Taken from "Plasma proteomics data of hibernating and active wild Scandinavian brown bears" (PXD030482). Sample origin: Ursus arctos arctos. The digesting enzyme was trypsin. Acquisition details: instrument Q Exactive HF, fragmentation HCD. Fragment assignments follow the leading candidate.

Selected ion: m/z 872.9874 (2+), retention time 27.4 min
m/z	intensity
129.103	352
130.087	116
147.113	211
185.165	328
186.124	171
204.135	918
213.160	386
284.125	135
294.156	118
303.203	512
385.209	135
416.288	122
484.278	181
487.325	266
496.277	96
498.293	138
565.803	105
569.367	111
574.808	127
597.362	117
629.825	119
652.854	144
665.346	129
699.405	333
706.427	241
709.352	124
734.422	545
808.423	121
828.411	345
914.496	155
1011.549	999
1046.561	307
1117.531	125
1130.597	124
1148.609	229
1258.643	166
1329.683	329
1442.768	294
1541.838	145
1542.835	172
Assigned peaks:
* 147.113 = y1+
* 204.135 = y2+
* 303.203 = y3+
* 416.288 = y4+
* 487.325 = y5+
* 699.405 = y7+
* 914.496 = y9+
* 1011.549 = y10+
* 1148.609 = y11+
* 574.808 = y11++
* 652.854 = y13++
* 213.160 = b2+
* 498.293 = b5+
* 597.362 = b6+
* 734.422 = b7+
* 1046.561 = b10+
* 1258.643 = b12+
* 629.825 = b12++
* 1329.683 = b13+
* 665.346 = b13++
* 1442.768 = b14+
* 1541.838 = b15+
* 129.103 = y1-H2O+
* 130.087 = y1-NH3+
* 186.124 = y2-H2O+
* 1130.597 = y11-H2O+
* 565.803 = y11-H2O++
* 185.165 = a2+
* 569.367 = a6+
* 706.427 = a7+
* 284.125 = int. PDA
* 294.156 = int. GVH
* 385.209 = int. LDGV
* 496.277 = int. PDALV
* 1542.835 = b15+ isotope
Putative peptide: VLLDGVHPSQPDALVGK
Estimated confidence: very high
Mods: none
Chemical formula: C78H129N21O24
Calculated monoisotopic mass: 1743.9519 Da
Precursor mass error: +4.8 ppm
Share of listed intensity explained: 91%
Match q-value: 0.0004
Observed mass: 1743.960 Da
Order not fixed by the main ion series: V1-L2, L3-D4, S9-Q10, P11-D12